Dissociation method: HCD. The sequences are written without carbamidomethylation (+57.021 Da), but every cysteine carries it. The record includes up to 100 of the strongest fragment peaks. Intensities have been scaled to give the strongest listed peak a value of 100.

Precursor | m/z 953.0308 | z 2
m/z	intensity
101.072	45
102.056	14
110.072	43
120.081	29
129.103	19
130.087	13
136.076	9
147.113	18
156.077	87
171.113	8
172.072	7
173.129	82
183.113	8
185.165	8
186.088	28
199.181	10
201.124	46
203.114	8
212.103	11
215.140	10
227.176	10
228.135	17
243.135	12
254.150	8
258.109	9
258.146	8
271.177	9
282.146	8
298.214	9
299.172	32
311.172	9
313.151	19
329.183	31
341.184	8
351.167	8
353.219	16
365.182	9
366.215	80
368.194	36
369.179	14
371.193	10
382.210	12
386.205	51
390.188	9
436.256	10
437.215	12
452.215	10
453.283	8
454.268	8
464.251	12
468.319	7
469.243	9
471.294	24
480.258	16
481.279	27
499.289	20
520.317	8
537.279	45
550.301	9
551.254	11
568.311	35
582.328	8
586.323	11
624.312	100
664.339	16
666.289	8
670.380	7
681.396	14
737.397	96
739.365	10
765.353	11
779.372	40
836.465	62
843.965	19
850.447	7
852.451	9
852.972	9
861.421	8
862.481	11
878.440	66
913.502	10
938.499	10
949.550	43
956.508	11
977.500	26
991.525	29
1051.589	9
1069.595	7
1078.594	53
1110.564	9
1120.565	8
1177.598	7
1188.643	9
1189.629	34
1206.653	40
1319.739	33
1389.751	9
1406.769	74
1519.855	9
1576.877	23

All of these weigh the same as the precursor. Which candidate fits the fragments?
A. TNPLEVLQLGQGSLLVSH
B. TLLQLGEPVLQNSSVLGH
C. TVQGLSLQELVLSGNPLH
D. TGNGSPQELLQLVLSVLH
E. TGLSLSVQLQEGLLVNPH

Option C.

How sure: 99%
Explained peaks: 156.077 is y1, 366.215 is y3, 480.258 is y4, 537.279 is y5, 624.312 is y6, 737.397 is y7, 836.465 is y8, 949.550 is y9, 1078.594 is y10, 1206.653 is y11, 1319.739 is y12, 1406.769 is y13, 1519.855 is y14, 1576.877 is y15, 852.972 is y16^2, 201.124 is b2, 329.183 is b3, 386.205 is b4, 499.289 is b5, 586.323 is b6, 956.508 is b9, 1069.595 is b10, 1188.643 is y11-18, 1189.629 is y11-17, 1389.751 is y13-17, 843.965 is y16-18^2, 183.113 is b2-18, 311.172 is b3-18, 368.194 is b4-18, 369.179 is b4-17, 481.279 is b5-18, 568.311 is b6-18, 681.396 is b7-18, 938.499 is b9-18, 1051.589 is b10-18, 173.129 is a2, 471.294 is a5, 171.113 is GL internal, 172.072 is GN internal, 186.088 is QG internal, 212.103 is NP internal, 215.140 is EL-28 internal, 228.135 is VQ internal, 243.135 is EL internal, 258.109 is QE internal, 258.146 is GLS internal, 299.172 is QGL internal, 371.193 is LQE internal, 382.210 is GNPL internal, 101.072 is imm Q, 102.056 is imm E, 110.072 is imm H